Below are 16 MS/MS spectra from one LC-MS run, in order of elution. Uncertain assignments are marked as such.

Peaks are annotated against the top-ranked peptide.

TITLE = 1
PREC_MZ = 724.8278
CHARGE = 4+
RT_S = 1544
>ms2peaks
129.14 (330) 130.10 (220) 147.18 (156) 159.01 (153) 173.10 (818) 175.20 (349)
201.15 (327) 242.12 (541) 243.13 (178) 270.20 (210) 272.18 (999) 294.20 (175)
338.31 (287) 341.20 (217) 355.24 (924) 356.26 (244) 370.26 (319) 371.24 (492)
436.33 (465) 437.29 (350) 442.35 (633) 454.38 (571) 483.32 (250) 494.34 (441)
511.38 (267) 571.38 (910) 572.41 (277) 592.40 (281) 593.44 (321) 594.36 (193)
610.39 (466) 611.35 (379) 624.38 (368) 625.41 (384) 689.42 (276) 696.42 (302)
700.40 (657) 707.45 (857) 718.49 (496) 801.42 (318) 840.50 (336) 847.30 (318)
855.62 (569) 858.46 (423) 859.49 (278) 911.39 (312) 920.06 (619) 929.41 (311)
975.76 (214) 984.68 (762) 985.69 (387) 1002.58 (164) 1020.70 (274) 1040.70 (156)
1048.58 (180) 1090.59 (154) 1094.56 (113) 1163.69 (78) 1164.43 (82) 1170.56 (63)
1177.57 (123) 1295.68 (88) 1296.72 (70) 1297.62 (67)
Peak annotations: 175.20 -> y1, 272.18 -> y2, 371.24 -> y3, 442.35 -> y4, 571.38 -> y5, 801.42 -> y7, 858.46 -> y8, 929.41 -> y9, 201.15 -> b2, 494.34 -> b14(3+), 855.62 -> b17(2+), 920.06 -> b18(2+), 984.68 -> b19(2+), 1163.69 -> b23(2+), 1170.56 -> y11-NH3, 270.20 -> b3-H2O, 173.10 -> a2, 1048.58 -> b21(2+) or b10-NH3, 572.41 -> y5 13C
Assignment: SLSSS(+79.97)PVKKANDGEGGDEEAGTEEAVPR
Conf.: tentative
Lower-ranked matches: SLS(+79.97)SSPVKKANDGEGGDEEAGTEEAVPR (doubtful); SLSS(+79.97)SPVKKANDGEGGDEEAGTEEAVPR (doubtful)

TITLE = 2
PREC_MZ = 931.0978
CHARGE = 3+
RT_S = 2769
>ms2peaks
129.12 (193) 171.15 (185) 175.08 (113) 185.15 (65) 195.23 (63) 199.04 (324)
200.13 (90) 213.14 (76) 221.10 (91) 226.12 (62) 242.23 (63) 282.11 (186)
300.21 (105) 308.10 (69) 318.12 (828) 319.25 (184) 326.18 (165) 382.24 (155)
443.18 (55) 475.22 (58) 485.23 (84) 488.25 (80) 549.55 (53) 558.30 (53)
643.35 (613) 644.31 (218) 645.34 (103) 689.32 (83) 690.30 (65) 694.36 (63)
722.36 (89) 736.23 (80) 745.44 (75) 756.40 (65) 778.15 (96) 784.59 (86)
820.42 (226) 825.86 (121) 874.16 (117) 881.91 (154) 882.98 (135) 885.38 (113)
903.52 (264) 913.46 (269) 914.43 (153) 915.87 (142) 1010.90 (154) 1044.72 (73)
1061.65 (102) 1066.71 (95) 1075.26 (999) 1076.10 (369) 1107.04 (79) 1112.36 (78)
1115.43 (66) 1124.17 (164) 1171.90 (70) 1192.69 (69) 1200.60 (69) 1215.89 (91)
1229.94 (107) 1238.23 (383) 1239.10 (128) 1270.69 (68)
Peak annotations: 221.10 -> y2, 318.12 -> y3, 643.35 -> y6, 382.24 -> b4, 722.36 -> b8, 1270.69 -> b14, 881.91 -> b19(2+), 1010.90 -> b21(2+), 1075.26 -> b22(2+), 1171.90 -> b24(2+), 300.21 -> y3-H2O, 820.42 -> b9-NH3, 694.36 -> a8, 825.86 -> b18(2+) or b25(3+), 644.31 -> y6 13C
Assignment: KGPVPAATN[+0.9840]GCTGDANGHLQEEPPMPTT
Conf.: leaning
Lower-ranked matches: KGPVPAATNGCTGDAN[+0.9840]GHLQEEPPMPTT (doubtful)

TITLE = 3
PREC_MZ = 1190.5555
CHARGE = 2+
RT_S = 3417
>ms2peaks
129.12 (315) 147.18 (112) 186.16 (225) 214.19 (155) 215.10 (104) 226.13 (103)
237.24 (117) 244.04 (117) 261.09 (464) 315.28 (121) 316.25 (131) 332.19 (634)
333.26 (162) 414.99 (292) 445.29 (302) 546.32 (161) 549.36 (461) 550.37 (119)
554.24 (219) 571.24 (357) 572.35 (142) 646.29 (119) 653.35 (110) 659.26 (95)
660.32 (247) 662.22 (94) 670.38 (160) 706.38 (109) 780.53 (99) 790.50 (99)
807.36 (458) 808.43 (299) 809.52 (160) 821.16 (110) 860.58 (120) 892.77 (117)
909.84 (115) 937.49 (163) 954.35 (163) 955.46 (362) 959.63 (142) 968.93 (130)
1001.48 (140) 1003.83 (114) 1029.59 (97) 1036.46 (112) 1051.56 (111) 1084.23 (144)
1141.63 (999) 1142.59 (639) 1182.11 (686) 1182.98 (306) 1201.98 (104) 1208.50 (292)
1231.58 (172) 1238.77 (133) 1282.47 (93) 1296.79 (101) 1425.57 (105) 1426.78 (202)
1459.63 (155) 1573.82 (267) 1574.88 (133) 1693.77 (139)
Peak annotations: 147.18 -> y1, 261.09 -> y2, 332.19 -> y3, 445.29 -> y4, 546.32 -> y5, 808.43 -> y7, 1036.46 -> y9, 1426.78 -> y12, 1573.82 -> y13, 1084.23 -> y18(2+), 214.19 -> b2, 571.24 -> b5, 670.38 -> b6, 807.36 -> b7, 954.35 -> b8, 860.58 -> b14(2+), 129.12 -> y1-H2O, 244.04 -> y2-NH3, 1693.77 -> y14-NH3, 554.24 -> b5-NH3, 653.35 -> b6-NH3, 937.49 -> b8-NH3, 186.16 -> a2, 790.50 -> y7-H2O or b7-NH3, 572.35 -> b5 13C, 809.52 -> y7 13C, 1574.88 -> y13 13C
Assignment: NVNNEVHFFENNNFN(+0.98)TIANK
Conf.: doubtful
Lower-ranked matches: NVNNEVHFFENN(+0.98)NFNTIANK (doubtful); NVNNEVHFFENNN(+0.98)FNTIANK (doubtful); NVNNEVHFFEN(+0.98)NNFNTIANK (doubtful)

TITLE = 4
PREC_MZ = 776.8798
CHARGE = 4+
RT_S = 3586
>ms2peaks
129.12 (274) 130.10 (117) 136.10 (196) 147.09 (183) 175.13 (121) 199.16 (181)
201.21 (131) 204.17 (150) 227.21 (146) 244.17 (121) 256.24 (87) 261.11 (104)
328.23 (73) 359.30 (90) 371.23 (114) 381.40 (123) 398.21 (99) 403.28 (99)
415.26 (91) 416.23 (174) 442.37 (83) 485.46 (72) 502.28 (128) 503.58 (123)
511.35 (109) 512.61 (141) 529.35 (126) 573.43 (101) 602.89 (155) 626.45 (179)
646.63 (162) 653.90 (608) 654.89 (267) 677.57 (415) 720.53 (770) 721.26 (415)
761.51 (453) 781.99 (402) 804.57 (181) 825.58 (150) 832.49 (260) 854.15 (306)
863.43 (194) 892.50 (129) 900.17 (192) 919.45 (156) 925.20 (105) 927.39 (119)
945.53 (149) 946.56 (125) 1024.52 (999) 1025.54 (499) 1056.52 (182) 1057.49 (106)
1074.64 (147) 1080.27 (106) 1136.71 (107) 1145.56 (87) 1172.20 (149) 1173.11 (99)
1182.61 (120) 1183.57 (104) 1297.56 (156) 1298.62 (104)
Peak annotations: nothing assigned
Assignment: none found

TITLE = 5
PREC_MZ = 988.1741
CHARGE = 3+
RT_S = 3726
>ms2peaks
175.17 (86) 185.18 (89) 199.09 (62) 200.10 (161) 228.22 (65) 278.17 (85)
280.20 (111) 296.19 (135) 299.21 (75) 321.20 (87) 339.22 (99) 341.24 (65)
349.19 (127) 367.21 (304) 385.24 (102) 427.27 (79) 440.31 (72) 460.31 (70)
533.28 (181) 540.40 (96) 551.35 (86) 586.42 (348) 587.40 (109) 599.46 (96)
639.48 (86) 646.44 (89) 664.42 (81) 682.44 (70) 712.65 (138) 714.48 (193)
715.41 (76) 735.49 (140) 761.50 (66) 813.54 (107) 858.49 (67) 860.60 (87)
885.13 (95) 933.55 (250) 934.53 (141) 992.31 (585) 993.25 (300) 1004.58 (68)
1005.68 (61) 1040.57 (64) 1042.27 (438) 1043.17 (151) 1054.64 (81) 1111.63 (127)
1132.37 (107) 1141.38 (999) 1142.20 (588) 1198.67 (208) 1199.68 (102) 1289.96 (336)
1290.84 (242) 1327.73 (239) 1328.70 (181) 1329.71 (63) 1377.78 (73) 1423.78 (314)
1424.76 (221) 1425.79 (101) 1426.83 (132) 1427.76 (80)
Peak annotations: 175.17 -> y1, 339.22 -> y6(2+), 1327.73 -> y12, 664.42 -> y12(2+), 813.54 -> y15(2+), 185.18 -> b2, 1423.78 -> b12, 296.19 -> b3-H2O, 712.65 -> b12(2+) or b6, 1328.70 -> y12 13C
Assignment: IAERIEQRILNSNPVM[+15.9949]EAFGNACTLR picked at isotope +1
Conf.: tentative

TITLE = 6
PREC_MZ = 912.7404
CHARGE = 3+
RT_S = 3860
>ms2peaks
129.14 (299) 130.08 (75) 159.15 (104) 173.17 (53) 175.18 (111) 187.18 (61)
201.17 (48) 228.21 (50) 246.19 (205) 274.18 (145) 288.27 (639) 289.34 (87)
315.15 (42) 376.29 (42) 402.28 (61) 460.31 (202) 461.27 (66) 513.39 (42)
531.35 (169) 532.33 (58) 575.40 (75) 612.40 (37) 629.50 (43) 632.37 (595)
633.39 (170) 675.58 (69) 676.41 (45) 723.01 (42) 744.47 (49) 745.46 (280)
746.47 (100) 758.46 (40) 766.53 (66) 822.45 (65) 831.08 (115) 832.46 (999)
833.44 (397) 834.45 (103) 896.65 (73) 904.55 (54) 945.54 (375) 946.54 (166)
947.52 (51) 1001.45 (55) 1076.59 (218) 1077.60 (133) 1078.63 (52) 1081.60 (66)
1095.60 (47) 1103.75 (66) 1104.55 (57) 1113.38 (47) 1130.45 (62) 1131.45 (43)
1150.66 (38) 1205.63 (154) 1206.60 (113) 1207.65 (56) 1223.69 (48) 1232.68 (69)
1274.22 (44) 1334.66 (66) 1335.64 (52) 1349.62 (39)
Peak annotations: 175.18 -> y1, 288.27 -> y2, 460.31 -> y4, 575.40 -> y5, 632.37 -> y6, 745.46 -> y7, 832.46 -> y8, 945.54 -> y9, 1103.75 -> y20(2+), 274.18 -> b2, 402.28 -> b3, 531.35 -> b4, 758.46 -> b13(2+), 896.65 -> b15(2+), 1081.60 -> b19(2+), 513.39 -> b4-H2O, 246.19 -> a2, 159.15 -> imm(W), 461.27 -> y4 13C, 532.33 -> b4 13C, 633.39 -> y6 13C, 746.47 -> y7 13C, 833.44 -> y8 13C, 946.54 -> y9 13C
Assignment: SWKEPCQVQS[-18.0106]CQEEM[+15.9949]ISLGDGDIR
Conf.: doubtful
Lower-ranked matches: SWKEP[+15.9949]CQVQS[-18.0106]CQEEMISLGDGDIR (doubtful); SWKEPCQVQSCQE[-18.0106]EM[+15.9949]ISLGDGDIR (doubtful)

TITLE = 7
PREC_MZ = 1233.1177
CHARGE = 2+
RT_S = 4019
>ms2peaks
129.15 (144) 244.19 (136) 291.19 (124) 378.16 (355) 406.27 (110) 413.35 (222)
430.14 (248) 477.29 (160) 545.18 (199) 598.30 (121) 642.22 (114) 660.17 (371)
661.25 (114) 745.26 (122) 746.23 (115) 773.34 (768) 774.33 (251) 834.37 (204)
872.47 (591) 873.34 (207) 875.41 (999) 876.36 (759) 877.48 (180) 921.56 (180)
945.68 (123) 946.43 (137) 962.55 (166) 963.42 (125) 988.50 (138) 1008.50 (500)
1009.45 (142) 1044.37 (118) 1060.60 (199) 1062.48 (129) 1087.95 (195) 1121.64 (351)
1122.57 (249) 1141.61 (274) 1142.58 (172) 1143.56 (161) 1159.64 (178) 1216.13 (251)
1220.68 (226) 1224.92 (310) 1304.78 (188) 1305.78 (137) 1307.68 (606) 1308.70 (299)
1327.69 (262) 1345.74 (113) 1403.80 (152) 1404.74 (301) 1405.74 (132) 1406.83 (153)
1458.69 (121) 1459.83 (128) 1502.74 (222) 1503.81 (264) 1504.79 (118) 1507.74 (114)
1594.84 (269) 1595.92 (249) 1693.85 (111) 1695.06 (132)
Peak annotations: 406.27 -> y3, 875.41 -> y7, 988.50 -> y8, 1304.78 -> y11, 1403.80 -> y12, 1502.74 -> y13, 413.35 -> b4, 962.55 -> b9, 1159.64 -> b21(2+), 129.15 -> y1-H2O, 1044.37 -> b10-NH3, 1458.69 -> b14-H2O, 963.42 -> b9 13C, 1305.78 -> y11 13C
Assignment: INNACFEAVVVTNTIPQEDKMK picked at isotope +1
Conf.: fairly confident

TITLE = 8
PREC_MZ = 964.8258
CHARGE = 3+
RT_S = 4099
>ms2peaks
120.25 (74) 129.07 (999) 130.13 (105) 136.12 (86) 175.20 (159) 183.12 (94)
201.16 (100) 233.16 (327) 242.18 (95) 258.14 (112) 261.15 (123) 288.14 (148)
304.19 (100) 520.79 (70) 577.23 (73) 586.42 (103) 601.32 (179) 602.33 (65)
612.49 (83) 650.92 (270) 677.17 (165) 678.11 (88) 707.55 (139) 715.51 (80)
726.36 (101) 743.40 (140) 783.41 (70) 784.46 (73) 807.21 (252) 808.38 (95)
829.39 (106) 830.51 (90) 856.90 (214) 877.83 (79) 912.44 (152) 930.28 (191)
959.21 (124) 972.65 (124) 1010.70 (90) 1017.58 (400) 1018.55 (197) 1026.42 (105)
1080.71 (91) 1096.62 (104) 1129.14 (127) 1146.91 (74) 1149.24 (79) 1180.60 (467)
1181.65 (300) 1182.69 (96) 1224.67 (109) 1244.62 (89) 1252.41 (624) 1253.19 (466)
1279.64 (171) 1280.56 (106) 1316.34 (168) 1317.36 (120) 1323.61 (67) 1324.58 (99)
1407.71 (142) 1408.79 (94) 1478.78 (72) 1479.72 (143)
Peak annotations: 175.20 -> y1, 288.14 -> y2, 601.32 -> y5, 715.51 -> y6, 829.39 -> y7, 1017.58 -> y9, 1180.60 -> y10, 1279.64 -> y11, 1407.71 -> y12, 1478.78 -> y13, 1252.41 -> y22(2+), 261.15 -> b2, 743.40 -> b13(2+), 856.90 -> b15(2+), 1146.91 -> b20(2+), 912.44 -> y8-H2O, 783.41 -> b7-H2O, 784.46 -> b7-NH3, 1080.71 -> b19-H2O(2+), 233.16 -> a2, 959.21 -> precursor-H2O(3+), 136.12 -> imm(Y), 602.33 -> y5 13C, 1181.65 -> y10 13C, 1280.56 -> y11 13C, 1408.79 -> y12 13C
Assignment: FIKPLSN(+0.98)AYHELAQVYSTNNPSELR
Conf.: tentative
Lower-ranked matches: FIKPLSNAYHELAQVYSTNNPSELR picked at isotope +1 (tentative); FIKPLSNAYHELAQ(+0.98)VYSTNNPSELR (doubtful)

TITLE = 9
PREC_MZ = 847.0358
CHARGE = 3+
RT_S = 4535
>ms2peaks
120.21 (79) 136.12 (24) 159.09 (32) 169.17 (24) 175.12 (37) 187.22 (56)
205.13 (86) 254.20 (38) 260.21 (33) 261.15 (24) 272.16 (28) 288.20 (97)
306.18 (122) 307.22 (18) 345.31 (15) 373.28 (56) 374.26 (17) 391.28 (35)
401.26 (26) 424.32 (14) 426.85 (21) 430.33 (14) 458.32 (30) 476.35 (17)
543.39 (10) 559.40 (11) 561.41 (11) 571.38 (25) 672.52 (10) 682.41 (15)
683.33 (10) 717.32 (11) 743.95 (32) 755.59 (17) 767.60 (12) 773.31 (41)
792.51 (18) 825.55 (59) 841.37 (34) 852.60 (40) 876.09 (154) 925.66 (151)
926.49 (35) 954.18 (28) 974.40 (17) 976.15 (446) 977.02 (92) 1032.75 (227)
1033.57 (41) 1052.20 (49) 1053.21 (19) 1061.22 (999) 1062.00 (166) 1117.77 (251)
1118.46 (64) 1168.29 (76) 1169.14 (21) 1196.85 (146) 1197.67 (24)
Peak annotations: 175.12 -> y1, 743.95 -> y12(2+), 825.55 -> y13(2+), 876.09 -> y14(2+), 925.66 -> y15(2+), 976.15 -> y16(2+), 1032.75 -> y17(2+), 1061.22 -> y18(2+), 1117.77 -> y19(2+), 1168.29 -> y20(2+), 1196.85 -> y21(2+), 205.13 -> b2, 306.18 -> b3, 187.22 -> b2-H2O, 288.20 -> b3-H2O, 401.26 -> b4-H2O, 458.32 -> b5-H2O, 571.38 -> b6-H2O, 391.28 -> a4, 841.37 -> precursor-H2O(3+), 136.12 -> imm(Y)
Assignment: FGTLGLTVTYCCRGE[-18.0106]EENMMM[+15.9949]R
Conf.: doubtful

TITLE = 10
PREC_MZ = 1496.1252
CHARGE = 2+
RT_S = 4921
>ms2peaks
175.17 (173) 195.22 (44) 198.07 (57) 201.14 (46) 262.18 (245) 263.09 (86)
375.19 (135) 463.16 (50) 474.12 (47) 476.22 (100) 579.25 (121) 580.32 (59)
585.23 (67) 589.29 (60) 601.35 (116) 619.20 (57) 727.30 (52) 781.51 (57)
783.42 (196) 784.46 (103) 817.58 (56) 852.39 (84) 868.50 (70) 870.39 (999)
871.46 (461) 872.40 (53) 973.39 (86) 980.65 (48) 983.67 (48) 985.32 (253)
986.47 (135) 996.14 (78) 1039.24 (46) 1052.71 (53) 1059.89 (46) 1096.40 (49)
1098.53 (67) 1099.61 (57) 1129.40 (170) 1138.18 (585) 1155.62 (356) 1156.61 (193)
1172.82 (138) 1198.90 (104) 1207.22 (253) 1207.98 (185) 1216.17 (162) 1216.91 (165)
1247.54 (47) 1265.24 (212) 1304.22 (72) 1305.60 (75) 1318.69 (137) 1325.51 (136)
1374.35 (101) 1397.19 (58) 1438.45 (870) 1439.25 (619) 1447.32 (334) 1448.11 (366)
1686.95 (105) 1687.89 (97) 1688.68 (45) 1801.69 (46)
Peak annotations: 175.17 -> y1, 262.18 -> y2, 375.19 -> y3, 476.22 -> y4, 579.25 -> y5, 783.42 -> y7, 870.39 -> y8, 985.32 -> y9, 1098.53 -> y10, 1155.62 -> y11, 1318.69 -> y12, 1686.95 -> y16, 1801.69 -> y17, 1039.24 -> y20(2+), 1138.18 -> y22(2+), 1265.24 -> y24(2+), 201.14 -> b2, 463.16 -> b4, 1305.60 -> b12, 1207.22 -> b23(2+), 852.39 -> y8-H2O, 1172.82 -> y23-H3PO4(2+), 1216.17 -> y24-H3PO4(2+), 619.20 -> b6-H3PO4, 817.58 -> b8-H3PO4, 1447.32 -> precursor-H3PO4(2+), 580.32 -> y5 13C, 784.46 -> y7 13C, 871.46 -> y8 13C, 986.47 -> y9 13C, 1099.61 -> y10 13C, 1156.61 -> y11 13C, 1687.89 -> y16 13C
Assignment: LSFDSS[+79.9663]PTSSTDGHSSYGLDSGFCTISR
Conf.: tentative
Lower-ranked matches: LSFDSSPTSS[+79.9663]TDGHSSYGLDSGFCTISR (doubtful); LSFDSSPT[+79.9663]SSTDGHSSYGLDSGFCTISR (doubtful); LSFDSSPTSST[+79.9663]DGHSSYGLDSGFCTISR (doubtful)

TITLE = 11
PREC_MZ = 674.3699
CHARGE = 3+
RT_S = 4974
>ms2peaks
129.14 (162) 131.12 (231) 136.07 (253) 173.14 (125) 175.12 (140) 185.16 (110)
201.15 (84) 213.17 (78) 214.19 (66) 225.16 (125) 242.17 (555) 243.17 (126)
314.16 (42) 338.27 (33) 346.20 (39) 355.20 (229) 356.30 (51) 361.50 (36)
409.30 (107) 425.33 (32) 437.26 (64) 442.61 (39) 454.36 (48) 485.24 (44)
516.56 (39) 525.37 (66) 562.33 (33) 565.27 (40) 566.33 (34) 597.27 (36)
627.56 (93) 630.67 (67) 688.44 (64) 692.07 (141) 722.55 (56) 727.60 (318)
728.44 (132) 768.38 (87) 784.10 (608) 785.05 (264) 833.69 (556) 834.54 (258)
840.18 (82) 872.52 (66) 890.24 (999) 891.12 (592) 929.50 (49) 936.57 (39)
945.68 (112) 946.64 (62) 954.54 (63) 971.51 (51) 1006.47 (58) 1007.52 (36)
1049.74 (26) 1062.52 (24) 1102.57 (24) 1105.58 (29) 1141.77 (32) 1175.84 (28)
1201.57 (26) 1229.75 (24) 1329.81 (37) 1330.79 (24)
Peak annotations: 175.12 -> y1, 722.55 -> y5, 627.56 -> y10(2+), 692.07 -> y11(2+), 727.60 -> y12(2+), 784.10 -> y13(2+), 833.69 -> y14(2+), 890.24 -> y15(2+), 242.17 -> b2, 355.20 -> b3, 454.36 -> b4, 1006.47 -> y8-NH3, 1105.58 -> y9-NH3, 225.16 -> b2-NH3, 338.27 -> b3-NH3, 136.07 -> imm(Y), 356.30 -> b3 13C, 1007.52 -> y8-NH3 13C
Assignment: LQLVLAEMVATEREYVR picked at isotope +1
Conf.: confident

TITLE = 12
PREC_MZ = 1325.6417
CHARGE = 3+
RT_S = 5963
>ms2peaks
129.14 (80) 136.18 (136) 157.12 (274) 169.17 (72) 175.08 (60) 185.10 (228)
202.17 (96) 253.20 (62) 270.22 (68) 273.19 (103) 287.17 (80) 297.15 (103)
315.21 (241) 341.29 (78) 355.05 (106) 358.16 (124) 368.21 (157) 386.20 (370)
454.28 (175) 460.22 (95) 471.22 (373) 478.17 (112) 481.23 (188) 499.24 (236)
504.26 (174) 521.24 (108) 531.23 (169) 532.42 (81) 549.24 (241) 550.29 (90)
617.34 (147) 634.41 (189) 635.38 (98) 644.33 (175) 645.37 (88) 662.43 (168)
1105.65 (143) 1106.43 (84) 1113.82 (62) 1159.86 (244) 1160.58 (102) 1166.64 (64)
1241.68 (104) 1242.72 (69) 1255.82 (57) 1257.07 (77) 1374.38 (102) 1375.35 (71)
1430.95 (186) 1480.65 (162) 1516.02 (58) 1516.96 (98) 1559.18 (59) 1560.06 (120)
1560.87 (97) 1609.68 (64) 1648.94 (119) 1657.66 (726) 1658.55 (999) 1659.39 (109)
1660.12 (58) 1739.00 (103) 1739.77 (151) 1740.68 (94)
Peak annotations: nothing assigned
Assignment: unknown

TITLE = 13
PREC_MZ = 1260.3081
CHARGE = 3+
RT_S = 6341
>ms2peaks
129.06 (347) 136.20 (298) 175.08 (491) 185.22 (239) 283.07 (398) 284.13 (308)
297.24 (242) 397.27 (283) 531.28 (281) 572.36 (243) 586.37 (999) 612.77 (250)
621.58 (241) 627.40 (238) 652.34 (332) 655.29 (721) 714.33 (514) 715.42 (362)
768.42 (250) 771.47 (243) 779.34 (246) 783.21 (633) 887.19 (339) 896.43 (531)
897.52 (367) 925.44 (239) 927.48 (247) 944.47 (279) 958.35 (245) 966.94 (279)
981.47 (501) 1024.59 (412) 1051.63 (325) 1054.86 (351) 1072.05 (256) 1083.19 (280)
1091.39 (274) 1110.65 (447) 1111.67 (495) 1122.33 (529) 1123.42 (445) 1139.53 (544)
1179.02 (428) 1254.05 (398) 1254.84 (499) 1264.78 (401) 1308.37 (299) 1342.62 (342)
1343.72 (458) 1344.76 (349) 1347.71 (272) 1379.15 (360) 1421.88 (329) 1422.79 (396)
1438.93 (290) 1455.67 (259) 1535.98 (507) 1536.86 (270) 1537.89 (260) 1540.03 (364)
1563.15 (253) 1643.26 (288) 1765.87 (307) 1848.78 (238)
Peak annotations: 175.08 -> y1, 779.34 -> y6, 981.47 -> y8, 1110.65 -> y9, 621.58 -> y10(2+), 1342.62 -> y11, 1455.67 -> y12, 1122.33 -> y20(2+), 1179.02 -> y21(2+), 655.29 -> b5, 783.21 -> b6, 896.43 -> b7, 1024.59 -> b8, 1421.88 -> b12, 1535.98 -> b13, 768.42 -> b13(2+), 1111.67 -> b20(2+), 627.40 -> a5, 1254.05 -> precursor-H2O(3+), 897.52 -> b7 13C, 1536.86 -> b13 13C
Assignment: FQEHLQLQNLGINPANIGFSTLTMESDKFICIR picked at isotope +1
Conf.: leaning
Lower-ranked matches: FQEHLQLQN[+0.9840]LGINPANIGFSTLTMESDKFICIR (doubtful)

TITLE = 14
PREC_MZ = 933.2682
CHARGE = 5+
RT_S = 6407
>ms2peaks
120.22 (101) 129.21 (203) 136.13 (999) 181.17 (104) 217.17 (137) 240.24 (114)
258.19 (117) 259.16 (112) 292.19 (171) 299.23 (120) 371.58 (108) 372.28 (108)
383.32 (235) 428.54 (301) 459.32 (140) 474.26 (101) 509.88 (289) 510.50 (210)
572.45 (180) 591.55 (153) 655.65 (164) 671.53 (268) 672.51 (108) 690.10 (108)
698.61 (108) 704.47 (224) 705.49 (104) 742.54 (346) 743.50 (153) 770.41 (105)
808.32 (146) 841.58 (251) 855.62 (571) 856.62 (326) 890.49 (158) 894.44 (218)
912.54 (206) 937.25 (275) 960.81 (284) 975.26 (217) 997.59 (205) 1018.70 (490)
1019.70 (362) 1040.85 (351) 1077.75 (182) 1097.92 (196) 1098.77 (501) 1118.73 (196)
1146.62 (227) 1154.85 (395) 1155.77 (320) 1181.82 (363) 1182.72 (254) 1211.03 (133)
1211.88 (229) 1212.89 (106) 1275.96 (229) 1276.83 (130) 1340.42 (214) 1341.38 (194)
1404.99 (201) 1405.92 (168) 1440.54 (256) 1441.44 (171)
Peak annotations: 704.47 -> y6, 841.58 -> y7, 912.54 -> y8, 1146.62 -> y10, 975.26 -> y17(2+), 1040.85 -> y18(2+), 1154.85 -> y20(2+), 770.41 -> y20(3+), 1275.96 -> y22(2+), 1340.42 -> y23(2+), 1404.99 -> y24(2+), 1440.54 -> y25(2+), 960.81 -> y25(3+), 459.32 -> b4, 572.45 -> b5, 671.53 -> b6, 742.54 -> b7, 855.62 -> b8, 428.54 -> b8(2+), 1018.70 -> b9, 509.88 -> b9(2+), 1181.82 -> b10, 591.55 -> b10(2+), 655.65 -> b11(2+), 136.13 -> imm(Y), 672.51 -> b6 13C, 705.49 -> y6 13C, 743.50 -> b7 13C, 856.62 -> b8 13C, 1019.70 -> b9 13C, 1182.72 -> b10 13C
Assignment: LAHHLVALYYQSEEQAEEELLDMAVLKDYIAYAHSTIMPR picked at isotope +1
Conf.: confident

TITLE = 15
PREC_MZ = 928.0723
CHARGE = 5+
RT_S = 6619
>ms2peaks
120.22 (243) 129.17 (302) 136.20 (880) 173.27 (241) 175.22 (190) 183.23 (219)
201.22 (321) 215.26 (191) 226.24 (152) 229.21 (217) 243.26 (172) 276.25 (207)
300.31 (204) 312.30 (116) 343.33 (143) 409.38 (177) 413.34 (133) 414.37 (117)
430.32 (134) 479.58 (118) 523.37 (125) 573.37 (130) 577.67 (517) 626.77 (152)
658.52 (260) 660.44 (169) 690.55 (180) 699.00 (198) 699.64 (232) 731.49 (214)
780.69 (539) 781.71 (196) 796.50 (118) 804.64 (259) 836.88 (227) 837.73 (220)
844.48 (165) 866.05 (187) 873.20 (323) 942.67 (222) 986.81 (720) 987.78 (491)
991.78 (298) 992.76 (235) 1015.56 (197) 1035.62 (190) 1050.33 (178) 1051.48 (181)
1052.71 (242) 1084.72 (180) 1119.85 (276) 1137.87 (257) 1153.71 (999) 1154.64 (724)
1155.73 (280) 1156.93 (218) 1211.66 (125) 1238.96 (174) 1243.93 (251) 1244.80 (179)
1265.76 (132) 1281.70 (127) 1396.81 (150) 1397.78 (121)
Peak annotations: 175.22 -> y1, 312.30 -> y2, 409.38 -> y3, 523.37 -> y4, 660.44 -> y5, 731.49 -> y6, 844.48 -> y7, 1153.71 -> y10, 577.67 -> y10(2+), 1396.81 -> y13, 699.00 -> y13(2+), 780.69 -> y14(2+), 986.81 -> y18(2+), 201.22 -> b2, 573.37 -> b6, 1265.76 -> b11, 690.55 -> b12(2+), 804.64 -> b14(2+), 991.78 -> b17(2+), 1137.87 -> b19(2+), 173.27 -> a2, 120.22 -> imm(F), 136.20 -> imm(Y), 1154.64 -> y10 13C, 1397.78 -> y13 13C
Assignment: VTEGGEPYRLYNLDVFQYELYNPMALYGSVPVLLAHNPHR picked at isotope +1
Conf.: fairly confident

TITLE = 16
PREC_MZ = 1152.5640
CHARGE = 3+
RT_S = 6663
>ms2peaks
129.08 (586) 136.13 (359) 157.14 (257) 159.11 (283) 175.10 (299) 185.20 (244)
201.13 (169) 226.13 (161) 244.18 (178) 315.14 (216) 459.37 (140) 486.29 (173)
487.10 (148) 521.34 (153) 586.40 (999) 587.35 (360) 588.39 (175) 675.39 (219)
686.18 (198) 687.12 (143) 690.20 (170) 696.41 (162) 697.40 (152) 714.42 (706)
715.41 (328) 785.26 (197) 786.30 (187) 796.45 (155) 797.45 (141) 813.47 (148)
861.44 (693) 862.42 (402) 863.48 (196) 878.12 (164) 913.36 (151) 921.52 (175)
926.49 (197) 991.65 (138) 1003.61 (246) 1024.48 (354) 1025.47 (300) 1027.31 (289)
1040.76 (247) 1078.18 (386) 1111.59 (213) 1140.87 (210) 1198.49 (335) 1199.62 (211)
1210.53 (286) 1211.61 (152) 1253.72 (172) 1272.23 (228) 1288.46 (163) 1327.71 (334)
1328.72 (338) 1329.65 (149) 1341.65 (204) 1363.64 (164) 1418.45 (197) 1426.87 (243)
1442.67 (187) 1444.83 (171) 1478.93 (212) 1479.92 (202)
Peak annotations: 175.10 -> y1, 459.37 -> y4, 675.39 -> y6, 861.44 -> y8, 1341.65 -> y11, 1442.67 -> y12, 1040.76 -> y18(2+), 1140.87 -> y20(2+), 1327.71 -> y23(2+), 1363.64 -> y24(2+), 1478.93 -> y26(2+), 185.20 -> b2, 1418.45 -> y25-H2O(2+), 157.14 -> a2 or y1-H2O, 159.11 -> imm(W), 862.42 -> y8 13C
Assignment: AIANECQANFISIKGPELLTM[+15.9949]WFGESEANVR picked at isotope +1
Conf.: leaning
Lower-ranked matches: AIANECQANFISIKGPELLTMW[+15.9949]FGESEANVR picked at isotope +1 (doubtful); AIAN[+0.9840]ECQANFISIKGPELLTM[+15.9949]WFGESEANVR (doubtful)

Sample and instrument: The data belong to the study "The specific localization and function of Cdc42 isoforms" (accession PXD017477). Organism of origin: Homo sapiens. Experimental condition: strain: HEK; material: cell lysate; extract: GFP-Trap immunoprecipitation, on-bead trypsin/LysC digest; time: 2 days after transfection. Digestion enzyme: trypsin. MS2 spectra: HCD, acquired on Orbitrap Fusion. Fragment m/z values are accurate only to about 0.5.